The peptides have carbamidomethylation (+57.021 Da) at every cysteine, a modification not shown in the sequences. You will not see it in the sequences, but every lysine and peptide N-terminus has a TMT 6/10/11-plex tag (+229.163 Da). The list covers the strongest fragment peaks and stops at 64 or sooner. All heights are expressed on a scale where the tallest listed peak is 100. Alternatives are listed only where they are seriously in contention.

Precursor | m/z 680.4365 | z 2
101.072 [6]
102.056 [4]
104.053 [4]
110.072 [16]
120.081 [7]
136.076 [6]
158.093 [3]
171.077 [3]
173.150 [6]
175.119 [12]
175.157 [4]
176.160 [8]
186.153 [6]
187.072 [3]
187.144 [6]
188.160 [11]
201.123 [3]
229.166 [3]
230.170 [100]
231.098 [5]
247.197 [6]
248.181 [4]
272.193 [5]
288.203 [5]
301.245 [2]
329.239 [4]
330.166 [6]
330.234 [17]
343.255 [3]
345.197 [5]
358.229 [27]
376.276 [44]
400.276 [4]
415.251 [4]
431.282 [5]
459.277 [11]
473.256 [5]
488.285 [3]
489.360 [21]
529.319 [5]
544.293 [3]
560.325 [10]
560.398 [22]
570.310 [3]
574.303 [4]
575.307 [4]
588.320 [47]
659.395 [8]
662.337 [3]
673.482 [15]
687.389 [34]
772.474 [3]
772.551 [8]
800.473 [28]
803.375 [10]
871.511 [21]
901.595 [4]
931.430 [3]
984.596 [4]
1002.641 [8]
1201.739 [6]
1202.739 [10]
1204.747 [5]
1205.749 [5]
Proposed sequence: QTEVLALK, probability 0.99
Modified residues: only the fixed ones
Molecular formula: C56[13C]8H112N12[15N]2O17
Calculated mass: 1358.8539 Da
Mass error: +3.3 ppm
Share of listed intensity explained: 69%
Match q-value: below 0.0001
Taxon: Mus musculus
Observed mass: 1358.858 Da
Peak annotations: 376.276 is y1, 489.360 is y2, 560.398 is y3, 673.482 is y4, 772.551 is y5, 901.595 is y6, 1002.641 is y7, 358.229 is b1, 459.277 is b2, 588.320 is b3, 687.389 is b4, 800.473 is b5, 871.511 is b6, 984.596 is b7, 570.310 is b3-H2O, 330.234 is a1, 431.282 is a2, 560.325 is a3, 659.395 is a4, 772.474 is a5, 231.098 is int(TE), 330.166 is int(TEV), 101.072 is imm Q, 102.056 is imm E, 230.170 is intact tag

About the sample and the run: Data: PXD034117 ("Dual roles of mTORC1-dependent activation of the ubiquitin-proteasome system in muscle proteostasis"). The biological material was derived from Mus musculus. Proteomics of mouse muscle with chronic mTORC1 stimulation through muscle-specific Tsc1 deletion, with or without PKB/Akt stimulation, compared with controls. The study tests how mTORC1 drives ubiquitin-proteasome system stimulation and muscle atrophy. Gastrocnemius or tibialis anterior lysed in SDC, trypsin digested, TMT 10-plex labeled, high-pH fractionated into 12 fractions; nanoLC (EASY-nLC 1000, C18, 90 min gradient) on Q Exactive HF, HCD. Sample details: material: skeletal muscle. For digestion, trypsin was used. Acquisition instrument: Q Exactive HF.